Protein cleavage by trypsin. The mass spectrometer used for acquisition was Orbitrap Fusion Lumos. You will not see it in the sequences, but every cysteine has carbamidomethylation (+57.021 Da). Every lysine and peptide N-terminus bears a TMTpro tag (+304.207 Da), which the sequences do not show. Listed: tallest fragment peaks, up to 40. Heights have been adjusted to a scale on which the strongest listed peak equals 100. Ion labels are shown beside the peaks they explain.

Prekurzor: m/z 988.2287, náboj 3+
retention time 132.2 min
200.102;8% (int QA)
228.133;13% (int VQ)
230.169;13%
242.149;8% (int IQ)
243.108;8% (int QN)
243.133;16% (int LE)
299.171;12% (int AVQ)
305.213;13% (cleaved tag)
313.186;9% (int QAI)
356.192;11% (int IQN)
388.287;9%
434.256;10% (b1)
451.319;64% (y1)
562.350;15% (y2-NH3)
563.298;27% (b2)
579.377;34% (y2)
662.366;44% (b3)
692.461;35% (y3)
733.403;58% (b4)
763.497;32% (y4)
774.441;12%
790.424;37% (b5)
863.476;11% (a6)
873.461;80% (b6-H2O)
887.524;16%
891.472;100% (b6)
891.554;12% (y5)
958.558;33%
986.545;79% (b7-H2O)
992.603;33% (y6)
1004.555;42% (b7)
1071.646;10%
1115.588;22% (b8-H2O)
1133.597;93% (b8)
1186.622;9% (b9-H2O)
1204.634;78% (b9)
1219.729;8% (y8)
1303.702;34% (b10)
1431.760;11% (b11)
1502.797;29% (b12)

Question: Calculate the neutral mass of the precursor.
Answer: Mass (neutral) 2961.664 Da, computed as (m/z − 1.00728) × 3.

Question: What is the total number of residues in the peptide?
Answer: The peptide is 22 residues long.

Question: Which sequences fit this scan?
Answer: EEVAGTLEAVQAIQNITQALQK
Match probability: 0.99

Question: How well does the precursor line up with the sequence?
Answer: Theoretical m/z = 988.2283, thus error = +0.4 ppm.

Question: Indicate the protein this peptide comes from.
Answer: F-BAR domain only protein 2 (Fcho2, Q3UQN2), residues 117 to 138.

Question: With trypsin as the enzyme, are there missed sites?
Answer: No, none.

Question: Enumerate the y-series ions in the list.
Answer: y1, y2, y3, y4, y5, y6 and y8.